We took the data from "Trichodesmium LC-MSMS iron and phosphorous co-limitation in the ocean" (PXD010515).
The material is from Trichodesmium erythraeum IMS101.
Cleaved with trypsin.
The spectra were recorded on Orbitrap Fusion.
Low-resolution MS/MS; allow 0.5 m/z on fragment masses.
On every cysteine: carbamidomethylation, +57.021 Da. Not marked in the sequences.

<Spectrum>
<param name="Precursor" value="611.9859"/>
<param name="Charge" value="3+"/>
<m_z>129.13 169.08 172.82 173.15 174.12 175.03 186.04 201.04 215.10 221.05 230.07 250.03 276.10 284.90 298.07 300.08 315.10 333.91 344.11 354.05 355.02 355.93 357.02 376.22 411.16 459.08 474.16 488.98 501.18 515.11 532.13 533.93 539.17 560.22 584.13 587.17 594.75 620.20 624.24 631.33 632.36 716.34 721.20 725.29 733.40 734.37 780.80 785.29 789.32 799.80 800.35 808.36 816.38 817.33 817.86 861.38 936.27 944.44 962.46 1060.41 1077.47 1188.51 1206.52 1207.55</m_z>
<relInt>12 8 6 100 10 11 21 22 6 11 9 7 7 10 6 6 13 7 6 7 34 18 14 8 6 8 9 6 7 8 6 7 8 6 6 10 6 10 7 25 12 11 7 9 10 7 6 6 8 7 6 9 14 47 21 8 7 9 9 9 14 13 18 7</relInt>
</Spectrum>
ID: SIGQEIEDTKIEDTKK [firm]
Modified residues: none | Intensity explained: 45% | Backbone bonds with an ion: 11 of 15 | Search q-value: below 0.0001 | Neutral mass: 1832.936 Da
Matched peaks: 376.22 is y3, 620.20 is y5, 733.40 is y6, 861.38 is y7, 962.46 is y8, 1077.47 is y9, 539.17 is y9++, 1206.52 is y10, 725.29 is y12++, 789.32 is y13++, 817.33 is y14++, 201.04 is b2, 515.11 is b5, 474.16 is y4-NH3, 944.44 is y8-H2O, 1188.51 is y10-H2O, 594.75 is y10-H2O++, 808.36 is y14-H2O++, 173.15 is a2, 230.07 is a3, 1207.55 is y10 isotope